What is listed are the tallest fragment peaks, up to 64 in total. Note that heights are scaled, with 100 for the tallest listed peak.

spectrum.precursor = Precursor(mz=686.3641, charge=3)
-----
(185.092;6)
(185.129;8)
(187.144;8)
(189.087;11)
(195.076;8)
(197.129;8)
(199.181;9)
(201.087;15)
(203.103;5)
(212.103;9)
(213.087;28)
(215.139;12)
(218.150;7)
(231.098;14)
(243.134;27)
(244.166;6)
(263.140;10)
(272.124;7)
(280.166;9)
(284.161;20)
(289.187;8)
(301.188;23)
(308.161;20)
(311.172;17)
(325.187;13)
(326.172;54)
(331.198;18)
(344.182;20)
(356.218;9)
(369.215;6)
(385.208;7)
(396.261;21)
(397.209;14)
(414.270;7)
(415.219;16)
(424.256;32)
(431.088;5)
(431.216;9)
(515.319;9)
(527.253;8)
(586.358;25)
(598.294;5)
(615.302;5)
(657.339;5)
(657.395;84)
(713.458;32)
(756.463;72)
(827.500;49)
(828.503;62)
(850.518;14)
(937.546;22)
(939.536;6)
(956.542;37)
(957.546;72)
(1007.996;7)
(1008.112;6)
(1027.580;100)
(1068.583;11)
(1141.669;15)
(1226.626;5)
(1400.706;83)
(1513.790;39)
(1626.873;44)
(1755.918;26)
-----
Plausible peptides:
* STLELISNMMSHPLTIAAK | very strong, 99%
Modifications: none
Theoretical neutral mass: 2056.0697 Da
Matched intensity: 30%
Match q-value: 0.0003
From protein: SWI5-dependent HO expression protein 4 (SHE4, P51534)
Protein's organism: Saccharomyces cerevisiae
Measured neutral mass: 2056.070 Da
Fragment matches: 189.087 (b2); 218.150 (y2); 284.161 (b3-H2O); 289.187 (y3); 326.172 (int. TLE-H2O); 344.182 (int. TLE); 356.218 (int. LEL); 431.216 (b4); 657.339 (y12++); 713.458 (y7); 850.518 (y8); 937.546 (y9); 1068.583 (y10); 1400.706 (y13); 1513.790 (y14); 1626.873 (y15); 1755.918 (y16)

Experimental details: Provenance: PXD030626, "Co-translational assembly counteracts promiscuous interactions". The sample under study is from Saccharomyces cerevisiae. The study asks whether structural motifs in yeast nucleoporins drive co-translational assembly of nuclear pore subcomplexes. Quantitative mass spectrometry of StrepII-tagged Nsp1 pull-downs compared complex composition between Nup57 wild-type and Nup57 mutant strains (alpha-beta domain deletion and CCS1 chimeras with Nup82). Recorded for this sample: material: affinity pull-down eluate. The proteins had been digested by trypsin. Measurements were performed with Orbitrap Fusion Lumos as the instrument. Where isotope peaks gave a fragment's charge, it was converted to its singly charged m/z.